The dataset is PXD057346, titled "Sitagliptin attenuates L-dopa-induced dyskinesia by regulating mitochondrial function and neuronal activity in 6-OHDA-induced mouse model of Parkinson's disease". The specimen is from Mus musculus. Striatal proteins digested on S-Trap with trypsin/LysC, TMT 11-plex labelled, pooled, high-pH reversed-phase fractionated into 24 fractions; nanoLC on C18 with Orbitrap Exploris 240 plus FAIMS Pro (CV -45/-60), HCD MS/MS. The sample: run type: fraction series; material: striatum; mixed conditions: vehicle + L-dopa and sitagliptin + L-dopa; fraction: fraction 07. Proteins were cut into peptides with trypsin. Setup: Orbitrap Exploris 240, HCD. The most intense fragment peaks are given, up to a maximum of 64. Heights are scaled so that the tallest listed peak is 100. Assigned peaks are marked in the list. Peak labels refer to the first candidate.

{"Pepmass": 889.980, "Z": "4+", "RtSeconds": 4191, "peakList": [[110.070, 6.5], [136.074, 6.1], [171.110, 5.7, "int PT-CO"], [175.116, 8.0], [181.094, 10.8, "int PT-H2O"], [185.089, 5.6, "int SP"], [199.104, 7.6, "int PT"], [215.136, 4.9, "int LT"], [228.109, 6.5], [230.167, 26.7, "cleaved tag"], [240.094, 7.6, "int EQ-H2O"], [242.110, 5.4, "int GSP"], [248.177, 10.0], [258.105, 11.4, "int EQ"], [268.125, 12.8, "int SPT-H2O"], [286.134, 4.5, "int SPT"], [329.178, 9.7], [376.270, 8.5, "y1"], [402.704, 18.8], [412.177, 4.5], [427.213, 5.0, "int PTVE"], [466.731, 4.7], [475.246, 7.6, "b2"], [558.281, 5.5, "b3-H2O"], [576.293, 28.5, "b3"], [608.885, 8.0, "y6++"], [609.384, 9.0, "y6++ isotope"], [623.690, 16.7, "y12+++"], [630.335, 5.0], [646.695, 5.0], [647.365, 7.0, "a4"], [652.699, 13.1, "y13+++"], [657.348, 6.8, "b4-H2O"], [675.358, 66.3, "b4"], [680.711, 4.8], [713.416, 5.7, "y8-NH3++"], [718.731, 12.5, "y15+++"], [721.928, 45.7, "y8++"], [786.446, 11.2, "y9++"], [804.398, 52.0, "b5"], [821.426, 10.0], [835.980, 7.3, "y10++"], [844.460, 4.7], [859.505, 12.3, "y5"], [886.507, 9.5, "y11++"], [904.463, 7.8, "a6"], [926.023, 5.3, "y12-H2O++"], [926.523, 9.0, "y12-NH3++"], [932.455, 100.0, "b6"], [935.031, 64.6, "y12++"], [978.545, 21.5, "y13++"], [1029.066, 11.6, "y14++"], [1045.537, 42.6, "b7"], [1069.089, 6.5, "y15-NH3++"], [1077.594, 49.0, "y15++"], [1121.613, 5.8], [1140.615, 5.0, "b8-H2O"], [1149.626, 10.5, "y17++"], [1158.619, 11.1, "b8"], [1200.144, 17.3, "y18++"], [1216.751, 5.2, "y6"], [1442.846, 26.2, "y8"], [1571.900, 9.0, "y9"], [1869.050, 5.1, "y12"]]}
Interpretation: [+229.1629]-NMTVEQLLTGSPTSPTVEPEK[+229.1629]PTREK[+229.1629]
Probability: 99%
Runners-up: nothing close
PTMs: a TMT 6/10/11-plex tag on the N-terminus, a TMT 6/10/11-plex tag on K21 and a TMT 6/10/11-plex tag on K26; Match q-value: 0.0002; Source protein: (E3-independent) E2 ubiquitin-conjugating enzyme UBE2O (Ube2o, Q6ZPJ3); Species: Mus musculus; Observed mass: 3555.891 Da